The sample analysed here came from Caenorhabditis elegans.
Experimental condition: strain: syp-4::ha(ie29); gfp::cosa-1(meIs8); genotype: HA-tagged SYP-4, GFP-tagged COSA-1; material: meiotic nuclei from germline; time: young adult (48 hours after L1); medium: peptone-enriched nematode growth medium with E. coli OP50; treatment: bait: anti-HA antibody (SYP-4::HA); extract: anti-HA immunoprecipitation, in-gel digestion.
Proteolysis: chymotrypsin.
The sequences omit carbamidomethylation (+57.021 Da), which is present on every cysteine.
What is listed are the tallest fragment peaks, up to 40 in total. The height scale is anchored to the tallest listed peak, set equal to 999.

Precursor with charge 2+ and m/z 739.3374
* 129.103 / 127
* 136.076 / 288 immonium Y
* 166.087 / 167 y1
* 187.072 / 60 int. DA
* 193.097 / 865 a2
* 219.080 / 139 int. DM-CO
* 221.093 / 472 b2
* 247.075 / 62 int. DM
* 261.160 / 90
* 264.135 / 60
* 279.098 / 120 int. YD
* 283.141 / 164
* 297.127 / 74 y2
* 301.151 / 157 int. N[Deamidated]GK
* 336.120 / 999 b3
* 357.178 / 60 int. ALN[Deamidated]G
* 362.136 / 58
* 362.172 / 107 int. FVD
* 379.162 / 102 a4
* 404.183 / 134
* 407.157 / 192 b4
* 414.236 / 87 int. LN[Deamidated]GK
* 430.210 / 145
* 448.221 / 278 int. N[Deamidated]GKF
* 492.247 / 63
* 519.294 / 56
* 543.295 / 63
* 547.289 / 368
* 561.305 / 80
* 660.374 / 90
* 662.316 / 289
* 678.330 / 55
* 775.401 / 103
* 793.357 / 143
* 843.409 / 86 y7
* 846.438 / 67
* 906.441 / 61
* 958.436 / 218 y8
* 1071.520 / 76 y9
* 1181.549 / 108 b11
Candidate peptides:
#1 GYDALN[Deamidated]GKFVDMF (near certain, 99%)
Modified residues: deamidation on N6; Chemical formula: C68H96N14O21S; Calculated monoisotopic mass: 1476.6595 Da; Mass error: +0.5 ppm; Matched intensity: 68%; Bond coverage: 7 of 12; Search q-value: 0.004; Protein's organism: Caenorhabditis elegans; Stretches of unproven order: G1-Y2, G7-D11